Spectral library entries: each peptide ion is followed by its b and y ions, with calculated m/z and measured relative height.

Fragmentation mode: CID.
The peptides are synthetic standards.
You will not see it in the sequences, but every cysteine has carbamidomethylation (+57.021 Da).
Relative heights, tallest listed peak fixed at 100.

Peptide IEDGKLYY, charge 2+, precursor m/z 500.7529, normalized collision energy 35
182.081	12	y1
243.134	37	b2
293.665	2	y4++
345.145	5	y2
358.161	4	b3
410.216	8	b7++
415.182	2	b4
458.229	1	y3
543.277	2	b5
586.324	1	y4
643.345	9	y5
656.361	5	b6
758.372	100	y6
819.425	26	b7
887.415	13	y7

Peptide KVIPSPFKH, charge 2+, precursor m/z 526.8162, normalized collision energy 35
156.077	37	y1
228.171	13	b2
284.172	2	y2
341.255	34	b3
356.692	7	y6++
413.235	12	y7++
431.240	1	y3
438.307	4	b4
449.281	20	b8++
462.769	9	y8++
615.325	5	y5
712.378	90	y6
769.461	5	b7
825.462	32	y7
897.556	100	b8
924.530	16	y8

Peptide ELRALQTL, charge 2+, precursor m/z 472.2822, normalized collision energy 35
233.150	74	y2
243.134	9	b2
351.219	6	y6++
356.211	6	b6++
361.208	20	y3
399.235	20	b3
406.735	100	b7++
407.761	31	y7++
545.329	6	y5
583.356	29	b5
701.430	23	y6
711.415	80	b6
812.462	29	b7

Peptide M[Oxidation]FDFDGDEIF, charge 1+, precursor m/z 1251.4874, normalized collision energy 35
557.206	4	b4
672.233	9	b5
729.255	4	b6
842.357	6	y7
844.282	11	b7
957.384	6	y8
973.324	26	b8
1086.408	100	b9

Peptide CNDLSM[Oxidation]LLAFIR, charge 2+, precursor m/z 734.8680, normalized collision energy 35
275.081	7	b2
288.203	21	y2
390.108	29	b3
435.271	72	y3
440.260	2	y7++
483.776	1	y8++
503.192	17	b4
506.309	100	y4
540.318	2	y9++
590.224	12	b5
597.831	2	y10++
619.393	38	y5
654.853	2	y11++
850.343	11	b7
879.512	23	y7
963.427	28	b8
966.544	82	y8
1034.464	29	b9
1079.628	22	y9
1181.533	23	b10
1194.655	23	y10
1294.617	19	b11

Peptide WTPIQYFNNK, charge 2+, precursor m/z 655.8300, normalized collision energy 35
261.156	2	y2
288.134	18	b2
375.199	3	y3
498.271	2	b4
512.267	100	y8++
522.267	6	y4
562.790	3	y9++
626.330	3	b5
685.330	8	y5
789.393	3	b6
813.389	10	y6
926.473	2	y7
936.461	2	b7
1023.526	75	y8